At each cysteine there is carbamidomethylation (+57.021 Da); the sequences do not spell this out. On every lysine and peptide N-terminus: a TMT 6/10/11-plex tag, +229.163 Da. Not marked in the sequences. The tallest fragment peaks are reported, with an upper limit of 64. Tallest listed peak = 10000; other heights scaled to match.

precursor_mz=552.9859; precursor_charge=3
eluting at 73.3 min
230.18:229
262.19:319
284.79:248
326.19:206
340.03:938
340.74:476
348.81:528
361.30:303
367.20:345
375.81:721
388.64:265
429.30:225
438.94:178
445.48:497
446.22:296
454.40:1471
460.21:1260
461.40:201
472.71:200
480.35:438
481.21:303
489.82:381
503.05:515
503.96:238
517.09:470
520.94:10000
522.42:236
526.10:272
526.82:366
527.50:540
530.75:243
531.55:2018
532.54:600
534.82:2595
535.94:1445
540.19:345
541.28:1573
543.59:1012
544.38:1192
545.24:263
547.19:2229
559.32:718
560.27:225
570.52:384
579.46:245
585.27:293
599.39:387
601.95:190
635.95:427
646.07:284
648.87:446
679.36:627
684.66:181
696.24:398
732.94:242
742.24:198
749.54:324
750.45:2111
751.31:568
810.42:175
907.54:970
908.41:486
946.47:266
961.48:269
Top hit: HLAQAPNHVVVSR
How sure: confident, 99%
Calculated mass: 1655.9423 Da | Precursor mass error: -3.9 ppm | Explained intensity: 30% | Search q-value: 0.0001 | Precursor neutral mass: 1655.936 Da | Cleavage: one end was not made by the enzyme
What each peak is:
| m/z | ion |
|---|---|
| 262.19 | y2 |
| 348.81 | y6²⁺ |
| 367.20 | b1 |
| 454.40 | y8²⁺ |
| 460.21 | y4 |
| 461.40 | y4 M+1 |
| 480.35 | b2 |
| 489.82 | y9²⁺ |
| 547.19 | precursor-H2O³⁺ |
| 559.32 | y5 |
| 560.27 | y5 M+1 |
| 599.39 | b9²⁺ |
| 648.87 | b10²⁺ |
| 679.36 | b4 |
| 750.45 | b5 |
| 751.31 | b5 M+1 |
| 810.42 | y7 |
| 907.54 | y8 |
| 908.41 | y8 M+1 |
| 961.48 | b7 |

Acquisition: The biological source of the sample is Rattus norvegicus. Enzyme: trypsin. Measured on Orbitrap Fusion Lumos (CID). MS2 resolution: low (0.5 m/z tolerance).